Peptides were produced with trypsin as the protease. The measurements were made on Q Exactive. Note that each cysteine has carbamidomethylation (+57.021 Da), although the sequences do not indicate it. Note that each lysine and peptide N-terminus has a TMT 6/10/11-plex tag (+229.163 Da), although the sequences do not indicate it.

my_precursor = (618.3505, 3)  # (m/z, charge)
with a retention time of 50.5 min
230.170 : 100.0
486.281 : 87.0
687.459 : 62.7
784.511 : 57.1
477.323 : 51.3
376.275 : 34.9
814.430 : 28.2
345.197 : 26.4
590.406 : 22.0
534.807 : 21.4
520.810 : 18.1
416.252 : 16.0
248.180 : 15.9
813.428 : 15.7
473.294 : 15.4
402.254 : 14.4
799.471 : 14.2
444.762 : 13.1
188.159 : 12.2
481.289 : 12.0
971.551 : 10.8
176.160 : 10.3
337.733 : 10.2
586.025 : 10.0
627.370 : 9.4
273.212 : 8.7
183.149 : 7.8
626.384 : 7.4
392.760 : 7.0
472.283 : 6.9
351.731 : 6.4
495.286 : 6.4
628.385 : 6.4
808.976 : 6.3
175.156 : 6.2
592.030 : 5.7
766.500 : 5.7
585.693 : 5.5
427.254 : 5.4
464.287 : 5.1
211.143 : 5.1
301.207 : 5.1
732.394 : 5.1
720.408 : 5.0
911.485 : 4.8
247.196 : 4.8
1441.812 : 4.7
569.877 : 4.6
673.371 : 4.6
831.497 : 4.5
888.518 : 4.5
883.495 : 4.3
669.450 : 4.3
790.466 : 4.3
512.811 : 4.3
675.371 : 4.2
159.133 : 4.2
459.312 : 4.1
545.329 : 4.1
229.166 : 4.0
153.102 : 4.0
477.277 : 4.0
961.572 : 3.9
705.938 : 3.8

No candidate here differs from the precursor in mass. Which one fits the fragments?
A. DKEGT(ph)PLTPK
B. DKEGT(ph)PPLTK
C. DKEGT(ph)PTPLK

Option: B; peptide: DKEGT(ph)PPLTK.

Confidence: 99%
Fragment ions: 183.15 = int(PL-CO); 211.14 = int(PL); 230.17 = whole tag; 345.20 = b1; 351.73 = b2++; 376.28 = y1; 392.76 = y5++; 416.25 = b3++; 444.76 = b4++; 459.31 = y2-H2O; 477.32 = y2; 486.28 = b5-H3PO4++; 534.81 = b6-H3PO4++; 585.69 = p-H3PO4+++; 586.03 = p-H3PO4+++ iso1; 590.41 = y3; 669.45 = y4-H2O; 687.46 = y4; 705.94 = y9-H3PO4++; 766.50 = y5-H2O; 784.51 = y5; 831.50 = b3; 888.52 = b4; 971.55 = b5-H3PO4